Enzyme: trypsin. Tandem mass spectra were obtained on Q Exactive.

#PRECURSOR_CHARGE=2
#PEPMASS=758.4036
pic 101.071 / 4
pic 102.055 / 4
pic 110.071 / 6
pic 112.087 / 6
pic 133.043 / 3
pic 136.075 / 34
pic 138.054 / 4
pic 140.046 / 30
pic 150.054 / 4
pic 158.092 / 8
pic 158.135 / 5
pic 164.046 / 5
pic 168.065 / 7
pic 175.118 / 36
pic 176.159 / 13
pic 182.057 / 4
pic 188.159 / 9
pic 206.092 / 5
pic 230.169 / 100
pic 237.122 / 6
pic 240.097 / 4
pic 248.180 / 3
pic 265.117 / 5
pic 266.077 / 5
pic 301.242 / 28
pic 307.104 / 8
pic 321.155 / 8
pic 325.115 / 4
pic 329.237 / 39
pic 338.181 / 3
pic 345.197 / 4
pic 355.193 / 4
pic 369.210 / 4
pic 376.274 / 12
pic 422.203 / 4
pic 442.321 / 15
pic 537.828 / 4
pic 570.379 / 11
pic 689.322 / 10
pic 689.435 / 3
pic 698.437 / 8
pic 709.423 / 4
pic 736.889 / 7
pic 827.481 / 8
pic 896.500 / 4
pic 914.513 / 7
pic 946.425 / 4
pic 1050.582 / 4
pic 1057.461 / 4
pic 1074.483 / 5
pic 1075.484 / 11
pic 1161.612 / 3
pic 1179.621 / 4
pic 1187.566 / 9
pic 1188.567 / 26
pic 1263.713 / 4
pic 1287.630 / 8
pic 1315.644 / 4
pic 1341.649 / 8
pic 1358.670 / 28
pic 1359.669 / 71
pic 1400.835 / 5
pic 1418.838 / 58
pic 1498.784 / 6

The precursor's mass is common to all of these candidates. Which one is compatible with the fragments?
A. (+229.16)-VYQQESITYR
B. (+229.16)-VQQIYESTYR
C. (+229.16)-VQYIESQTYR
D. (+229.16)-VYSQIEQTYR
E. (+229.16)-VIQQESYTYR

E
b and y ions with a match: 4 for A, 5 for B, 4 for C, 4 for D and 12 for E.

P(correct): 99%
Matched peaks:
101.071	Imm-Q
102.055	Imm-E
112.087	Imm-R-NH3
136.075	Imm-Y
158.092	y1-NH3
175.118	y1
230.169	whole tag
301.242	a1
321.155	y2-NH3
329.237	b1
338.181	y2
422.203	y3-NH3
442.321	b2
570.379	b3
689.322	y5
698.437	b4
827.481	b5
896.500	b6-H2O
914.513	b6
946.425	y7
1057.461	y8-NH3
1074.483	y8
1187.566	y9